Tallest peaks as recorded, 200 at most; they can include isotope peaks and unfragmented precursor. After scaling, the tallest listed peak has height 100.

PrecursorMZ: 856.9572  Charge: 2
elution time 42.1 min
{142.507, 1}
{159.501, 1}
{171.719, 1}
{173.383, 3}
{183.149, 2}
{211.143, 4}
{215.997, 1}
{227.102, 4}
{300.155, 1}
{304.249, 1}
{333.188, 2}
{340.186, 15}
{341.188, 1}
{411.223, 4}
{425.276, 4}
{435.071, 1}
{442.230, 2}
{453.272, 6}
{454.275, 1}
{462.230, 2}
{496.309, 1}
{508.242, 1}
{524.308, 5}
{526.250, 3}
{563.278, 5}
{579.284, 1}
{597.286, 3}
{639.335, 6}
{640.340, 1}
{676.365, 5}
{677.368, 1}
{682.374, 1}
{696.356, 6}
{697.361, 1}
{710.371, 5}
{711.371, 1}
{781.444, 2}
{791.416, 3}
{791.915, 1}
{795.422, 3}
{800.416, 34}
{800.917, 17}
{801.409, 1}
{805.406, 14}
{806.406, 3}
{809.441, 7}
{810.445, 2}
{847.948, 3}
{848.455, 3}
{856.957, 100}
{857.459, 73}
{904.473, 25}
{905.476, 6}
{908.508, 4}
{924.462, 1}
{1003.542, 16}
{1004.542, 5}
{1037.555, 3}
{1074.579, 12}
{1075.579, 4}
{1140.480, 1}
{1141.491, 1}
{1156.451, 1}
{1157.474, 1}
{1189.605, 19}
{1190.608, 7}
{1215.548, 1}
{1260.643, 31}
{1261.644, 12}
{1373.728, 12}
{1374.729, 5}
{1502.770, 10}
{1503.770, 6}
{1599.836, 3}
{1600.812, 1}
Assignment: IPEIADAVVEITETGR (confidence 99%)
PTMs: none; Chemical formula: C74H125N19O27; Mass error: +0.4 ppm; Share of listed intensity explained: 94%; Protein match: ATP phosphoribosyltransferase (hisG, A0A0D8FT84); Location: 152-167; Taxon: Ferrimicrobium acidiphilum
Matched peaks: 856.957 [precursor(2+)], 857.459 [precursor(2+) isotope], 800.416 [y15(2+)], 1260.643 [y12], 904.473 [y8], 1189.605 [y11], 800.917 [y15(2+) isotope], 1003.542 [y9], 340.186 [b3], 805.406 [y7], 1373.728 [y13], 1261.644 [y12 isotope], 1074.579 [y10], 1502.770 [y14], 809.441 [b8], 1190.608 [y11 isotope], 905.476 [y8 isotope], 639.335 [b6], 1503.770 [y14 isotope], 453.272 [b4], 1374.729 [y13 isotope], 524.308 [b5], 710.371 [b7], 1004.542 [y9 isotope], 563.278 [y5], 676.365 [y6], 227.102 [internal PE], 411.223 [internal PEIA], 425.276 [a4], 211.143 [b2], 908.508 [b9], 1075.579 [y10 isotope], 848.455 [precursor-18(2+) isotope], 847.948 [precursor-18(2+)], 526.250 [internal PEIAD], 597.286 [internal PEIADA], 806.406 [y7 isotope], 1037.555 [b10], 1599.836 [y15], 183.149 [a2], 333.188 [y3], 810.445 [b8 isotope], 462.230 [y4], 781.444 [a8], 454.275 [b4 isotope], 341.188 [b3 isotope], 677.368 [y6 isotope], 711.371 [b7 isotope], 682.374 [a7], 640.340 [b6 isotope], 300.155 [internal IAD]

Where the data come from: The origin of the sample is Ferrimicrobium acidiphilum DSM 19497. Protein digestion was performed with trypsin. Fragment spectra were generated by HCD and measured on Orbitrap Fusion.